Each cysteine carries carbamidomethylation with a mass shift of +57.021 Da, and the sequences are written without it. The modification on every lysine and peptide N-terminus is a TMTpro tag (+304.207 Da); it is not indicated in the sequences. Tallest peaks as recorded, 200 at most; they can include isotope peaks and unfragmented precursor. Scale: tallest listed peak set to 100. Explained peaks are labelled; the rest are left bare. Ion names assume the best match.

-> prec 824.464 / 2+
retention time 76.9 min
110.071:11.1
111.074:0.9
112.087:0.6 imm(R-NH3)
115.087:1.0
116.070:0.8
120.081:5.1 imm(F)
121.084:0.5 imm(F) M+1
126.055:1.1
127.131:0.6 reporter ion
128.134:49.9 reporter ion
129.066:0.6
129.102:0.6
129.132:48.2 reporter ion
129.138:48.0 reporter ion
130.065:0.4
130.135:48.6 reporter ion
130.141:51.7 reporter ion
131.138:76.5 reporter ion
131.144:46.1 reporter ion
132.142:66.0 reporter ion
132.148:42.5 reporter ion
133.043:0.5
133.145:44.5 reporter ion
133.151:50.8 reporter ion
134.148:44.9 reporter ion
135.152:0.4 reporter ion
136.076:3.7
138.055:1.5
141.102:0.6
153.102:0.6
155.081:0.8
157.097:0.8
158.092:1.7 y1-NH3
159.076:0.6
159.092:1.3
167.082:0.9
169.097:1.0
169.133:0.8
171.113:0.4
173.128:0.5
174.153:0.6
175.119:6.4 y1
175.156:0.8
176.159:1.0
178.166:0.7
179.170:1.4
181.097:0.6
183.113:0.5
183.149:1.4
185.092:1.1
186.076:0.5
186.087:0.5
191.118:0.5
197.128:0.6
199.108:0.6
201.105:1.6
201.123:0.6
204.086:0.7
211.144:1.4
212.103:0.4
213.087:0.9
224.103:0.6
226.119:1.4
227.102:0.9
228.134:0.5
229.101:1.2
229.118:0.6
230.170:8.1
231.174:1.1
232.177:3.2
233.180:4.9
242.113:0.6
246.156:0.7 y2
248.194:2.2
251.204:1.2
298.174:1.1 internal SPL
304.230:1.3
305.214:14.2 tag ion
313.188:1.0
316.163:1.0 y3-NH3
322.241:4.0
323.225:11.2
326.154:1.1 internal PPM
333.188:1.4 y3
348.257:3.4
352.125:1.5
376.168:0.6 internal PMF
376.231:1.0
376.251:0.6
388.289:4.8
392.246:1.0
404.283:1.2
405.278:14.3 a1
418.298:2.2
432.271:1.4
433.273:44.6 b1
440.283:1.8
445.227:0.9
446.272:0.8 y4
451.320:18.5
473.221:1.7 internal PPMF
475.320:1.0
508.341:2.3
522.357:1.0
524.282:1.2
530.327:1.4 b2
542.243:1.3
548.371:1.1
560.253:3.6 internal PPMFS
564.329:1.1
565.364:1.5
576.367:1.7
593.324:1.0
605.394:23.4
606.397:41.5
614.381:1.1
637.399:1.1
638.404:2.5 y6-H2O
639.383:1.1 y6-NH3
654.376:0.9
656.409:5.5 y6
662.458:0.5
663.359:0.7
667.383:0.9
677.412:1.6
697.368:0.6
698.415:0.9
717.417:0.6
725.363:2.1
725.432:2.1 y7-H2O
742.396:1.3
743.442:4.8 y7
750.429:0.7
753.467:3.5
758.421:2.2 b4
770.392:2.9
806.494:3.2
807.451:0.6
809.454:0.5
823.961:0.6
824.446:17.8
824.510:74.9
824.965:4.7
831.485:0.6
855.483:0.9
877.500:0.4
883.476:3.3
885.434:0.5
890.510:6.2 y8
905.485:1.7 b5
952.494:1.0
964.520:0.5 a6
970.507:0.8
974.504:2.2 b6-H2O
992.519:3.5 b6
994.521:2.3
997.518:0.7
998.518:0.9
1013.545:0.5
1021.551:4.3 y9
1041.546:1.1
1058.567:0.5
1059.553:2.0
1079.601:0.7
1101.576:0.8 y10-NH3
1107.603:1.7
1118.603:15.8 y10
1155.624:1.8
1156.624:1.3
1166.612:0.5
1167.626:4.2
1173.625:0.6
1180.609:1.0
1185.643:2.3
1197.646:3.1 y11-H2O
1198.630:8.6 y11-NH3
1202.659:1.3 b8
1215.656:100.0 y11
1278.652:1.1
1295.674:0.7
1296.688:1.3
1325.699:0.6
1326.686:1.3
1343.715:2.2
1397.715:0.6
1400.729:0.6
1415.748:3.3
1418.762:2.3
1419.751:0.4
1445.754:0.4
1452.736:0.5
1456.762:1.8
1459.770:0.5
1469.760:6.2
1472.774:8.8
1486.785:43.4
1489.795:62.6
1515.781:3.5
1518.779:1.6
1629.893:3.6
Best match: QPPMFSPLISAR [99%]
Share of listed intensity explained: 64%
Cleavages seen: 10 of 11
Measured neutral mass: 1646.913 Da
Residues the ladder does not order: P7-L8

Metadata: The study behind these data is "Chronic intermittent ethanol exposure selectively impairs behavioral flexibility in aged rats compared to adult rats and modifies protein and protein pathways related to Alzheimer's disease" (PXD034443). This one is from Rattus norvegicus. Sample conditions: material: hippocampus; time: aged (70 weeks old at start); tmt mix: ethanol gavage and water gavage rats; fraction: 16. enzyme=trypsin. Source instrument: Q Exactive HF.